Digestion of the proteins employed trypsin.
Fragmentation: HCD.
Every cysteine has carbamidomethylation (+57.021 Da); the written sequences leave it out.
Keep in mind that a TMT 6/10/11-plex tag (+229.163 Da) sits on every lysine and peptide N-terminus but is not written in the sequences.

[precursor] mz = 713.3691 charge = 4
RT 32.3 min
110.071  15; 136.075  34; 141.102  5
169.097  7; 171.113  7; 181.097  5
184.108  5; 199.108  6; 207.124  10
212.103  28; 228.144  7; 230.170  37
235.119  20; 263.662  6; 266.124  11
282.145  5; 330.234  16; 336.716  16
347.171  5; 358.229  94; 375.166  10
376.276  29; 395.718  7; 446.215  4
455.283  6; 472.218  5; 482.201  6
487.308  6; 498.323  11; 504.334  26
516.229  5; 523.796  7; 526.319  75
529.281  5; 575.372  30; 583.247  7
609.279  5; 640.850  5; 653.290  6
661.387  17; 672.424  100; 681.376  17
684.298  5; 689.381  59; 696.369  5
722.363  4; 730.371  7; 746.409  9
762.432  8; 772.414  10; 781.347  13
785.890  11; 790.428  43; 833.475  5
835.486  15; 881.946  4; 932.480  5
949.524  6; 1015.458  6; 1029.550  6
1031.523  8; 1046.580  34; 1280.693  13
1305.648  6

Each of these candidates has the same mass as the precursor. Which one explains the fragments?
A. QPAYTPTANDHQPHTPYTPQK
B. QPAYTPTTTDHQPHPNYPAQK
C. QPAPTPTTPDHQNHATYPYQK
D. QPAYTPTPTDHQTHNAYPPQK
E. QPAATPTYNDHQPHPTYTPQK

Answer: B

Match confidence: 99%
Fragment annotation:
immonium H: 110.07
immonium Y: 136.08
internal PA-CO: 141.10
internal PA: 169.10
internal TP-CO: 171.11
internal TP-H2O: 181.10
internal PN-CO: 184.11
internal TP: 199.11
internal PH-CO: 207.12
internal PN: 212.10
tag ion: 230.17
internal PH: 235.12
internal HQ: 266.12
a1: 330.23
y4++: 336.72
b1: 358.23
internal PNY: 375.17
y1: 376.28
internal PHPN: 446.22
b2: 455.28
internal PNYP: 472.22
internal TDHQ: 482.20
y2-NH3: 487.31
a3: 498.32
y2: 504.33
internal PTTTD: 516.23
y7++: 523.80
b3: 526.32
y3: 575.37
internal PHPNY: 609.28
y9++: 640.85
internal PTTTDH: 653.29
a4: 661.39
y4: 672.42
b4: 689.38
y10-NH3++: 696.37
a5: 762.43
b5-H2O: 772.41
b12++: 785.89
b5: 790.43
y5: 835.49
y6: 949.52
y7-NH3: 1029.55
y7: 1046.58
y9: 1280.69
b10: 1305.65